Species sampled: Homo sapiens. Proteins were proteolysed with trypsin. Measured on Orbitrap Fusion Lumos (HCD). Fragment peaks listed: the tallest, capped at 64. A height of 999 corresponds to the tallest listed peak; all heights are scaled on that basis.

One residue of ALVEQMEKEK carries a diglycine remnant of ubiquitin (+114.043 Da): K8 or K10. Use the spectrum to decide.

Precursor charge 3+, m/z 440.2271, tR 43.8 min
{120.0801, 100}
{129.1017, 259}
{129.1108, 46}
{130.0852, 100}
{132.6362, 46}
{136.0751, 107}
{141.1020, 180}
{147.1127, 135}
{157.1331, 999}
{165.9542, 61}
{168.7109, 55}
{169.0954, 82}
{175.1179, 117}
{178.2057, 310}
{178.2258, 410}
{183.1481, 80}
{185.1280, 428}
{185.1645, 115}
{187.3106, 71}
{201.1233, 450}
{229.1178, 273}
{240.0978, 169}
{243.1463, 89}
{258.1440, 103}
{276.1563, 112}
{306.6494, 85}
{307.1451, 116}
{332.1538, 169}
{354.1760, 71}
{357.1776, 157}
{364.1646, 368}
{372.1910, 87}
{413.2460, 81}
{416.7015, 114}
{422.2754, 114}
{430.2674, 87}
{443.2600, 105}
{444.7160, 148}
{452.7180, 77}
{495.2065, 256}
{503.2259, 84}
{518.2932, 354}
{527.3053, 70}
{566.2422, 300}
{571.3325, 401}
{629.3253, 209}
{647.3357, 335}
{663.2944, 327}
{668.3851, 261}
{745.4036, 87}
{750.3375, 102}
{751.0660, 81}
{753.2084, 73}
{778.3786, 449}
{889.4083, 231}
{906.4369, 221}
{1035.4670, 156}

With the modification on K8 there is a fit to y1 at 147.1127 and y2 at 276.1563; with it on K10 there is not. The peptide is ALVEQMEK[+114.0429]EK, with the modification on K8.

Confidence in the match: 0.99
Labelled peaks:
m/z 157.1331: a2
m/z 778.3786: y5
m/z 185.1280: b2
m/z 518.2932: y3
m/z 647.3357: y4
m/z 129.1017: y1-H2O
m/z 889.4083: y6-NH3
m/z 906.4369: y6
m/z 629.3253: y4-H2O
m/z 357.1776: internal-VEQ
m/z 1035.4670: y7
m/z 444.7160: y6-H2O++
m/z 147.1127: y1
m/z 276.1563: y2
m/z 258.1440: y2-H2O
m/z 130.0852: y1-NH3
m/z 503.2259: internal-MEK[+114.0429]
m/z 413.2460: b4